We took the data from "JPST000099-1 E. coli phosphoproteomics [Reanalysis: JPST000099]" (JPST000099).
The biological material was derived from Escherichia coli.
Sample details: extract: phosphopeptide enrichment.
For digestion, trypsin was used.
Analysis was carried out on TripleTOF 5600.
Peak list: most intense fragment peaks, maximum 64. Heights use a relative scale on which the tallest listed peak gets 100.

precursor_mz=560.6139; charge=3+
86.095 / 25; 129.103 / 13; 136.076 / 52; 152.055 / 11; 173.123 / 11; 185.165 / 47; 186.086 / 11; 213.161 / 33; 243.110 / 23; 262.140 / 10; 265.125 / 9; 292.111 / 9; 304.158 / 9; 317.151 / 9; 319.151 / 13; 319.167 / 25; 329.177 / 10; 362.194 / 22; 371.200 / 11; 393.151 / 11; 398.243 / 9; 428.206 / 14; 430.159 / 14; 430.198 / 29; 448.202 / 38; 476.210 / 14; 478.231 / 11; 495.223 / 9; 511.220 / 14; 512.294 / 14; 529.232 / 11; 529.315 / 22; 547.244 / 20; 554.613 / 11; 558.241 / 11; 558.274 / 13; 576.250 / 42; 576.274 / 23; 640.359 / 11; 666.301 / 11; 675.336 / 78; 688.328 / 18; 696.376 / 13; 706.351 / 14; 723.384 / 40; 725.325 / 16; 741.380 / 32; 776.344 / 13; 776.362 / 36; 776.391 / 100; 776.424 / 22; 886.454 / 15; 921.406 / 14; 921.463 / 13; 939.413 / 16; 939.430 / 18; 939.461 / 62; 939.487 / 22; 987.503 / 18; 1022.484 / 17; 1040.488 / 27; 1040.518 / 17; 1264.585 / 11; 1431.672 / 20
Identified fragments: y2 +DK (262.140), y3 +G (319.167), y4 +E (448.202), y6 +VQ (675.336), y7 +T (776.391), y8 +Y (939.430), y9 +T (1040.488), b2 +LV (213.161), b4 +GQ (398.243), b7 +NQT (741.380), y1-H2O (129.103), y4-H2O (430.198), y5-H2O (558.241), y9-H2O (1022.484), y10-NH3(2+) (576.274), y11-H2O (1264.585), y13-H2O(2+) (725.325), b7-H2O (723.384), b8-H2O (886.454), b9-H2O (987.503), a2 (185.165), precursor-H2O(3+) (554.613), internal QN (243.110), internal QEGD (430.159), Imm-L/I (86.095), Imm-Y (136.076)
Top candidate: LVGQNQTYTVQEGDK
Conf.: 0.99
Mods: none; Mass error: +2.2 ppm; Cleavages seen: 9 of 14; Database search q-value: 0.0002; Species: Escherichia coli